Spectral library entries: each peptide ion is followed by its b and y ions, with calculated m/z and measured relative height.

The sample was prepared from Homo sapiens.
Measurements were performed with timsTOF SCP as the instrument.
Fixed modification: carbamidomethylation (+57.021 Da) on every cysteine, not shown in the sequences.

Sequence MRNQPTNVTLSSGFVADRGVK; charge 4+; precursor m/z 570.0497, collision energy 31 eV
1. (288.15 0.41) = b2
2. (314.16 0.24) = b5^2
3. (323.19 0.47) = y6^2
4. (364.68 0.17) = b6^2
5. (372.72 0.53) = y7^2
6. (402.19 0.24) = b3
7. (421.70 0.57) = b7^2
8. (446.26 0.40) = y8^2
9. (459.30 0.27) = y4
10. (471.23 0.32) = b8^2
11. (474.77 0.21) = y9^2
12. (518.28 0.39) = y10^2
13. (521.76 0.41) = b9^2
14. (530.25 0.63) = b4
15. (561.80 0.74) = y11^2
16. (574.33 0.22) = y5
17. (578.30 0.08) = b10^2
18. (618.34 0.50) = y12^2
19. (627.30 0.52) = b5
20. (645.37 0.52) = y6
21. (668.86 0.81) = y13^2
22. (718.40 0.22) = y14^2
23. (728.35 1.00) = b6
24. (744.44 0.26) = y7
25. (775.42 0.08) = y15^2
26. (842.39 0.18) = b7
27. (891.50 0.25) = y8
28. (941.46 0.20) = b8
29. (948.53 0.28) = y9
30. (1035.56 0.24) = y10
31. (1042.51 0.26) = b9
32. (1122.59 0.18) = y11
33. (1336.72 0.11) = y13

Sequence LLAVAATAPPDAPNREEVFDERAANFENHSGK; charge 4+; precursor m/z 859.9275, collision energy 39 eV
1. (227.18 0.84) = b2
2. (291.17 0.47) = y3
3. (298.21 0.91) = b3
4. (397.28 1.00) = b4
5. (468.32 0.53) = b5
6. (539.36 1.00) = b6
7. (542.27 0.19) = y5
8. (640.40 1.00) = b7
9. (680.32 0.79) = y12^2
10. (711.44 0.59) = b8
11. (932.42 0.84) = y8

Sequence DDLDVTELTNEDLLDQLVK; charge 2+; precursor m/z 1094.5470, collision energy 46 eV
1. (459.17 1.00) = b4
2. (558.24 0.19) = b5
3. (602.35 0.45) = y5
4. (659.29 0.82) = b6
5. (715.43 0.81) = y6
6. (901.41 0.52) = b8
7. (943.55 0.35) = y8
8. (1072.59 0.72) = y9

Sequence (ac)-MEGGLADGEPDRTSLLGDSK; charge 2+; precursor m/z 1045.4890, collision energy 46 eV
1. (406.19 1.00) = y4
2. (417.14 0.57) = b4
3. (519.28 0.57) = y5
4. (530.23 0.52) = b5
5. (601.27 0.31) = b6
6. (1188.62 0.14) = y11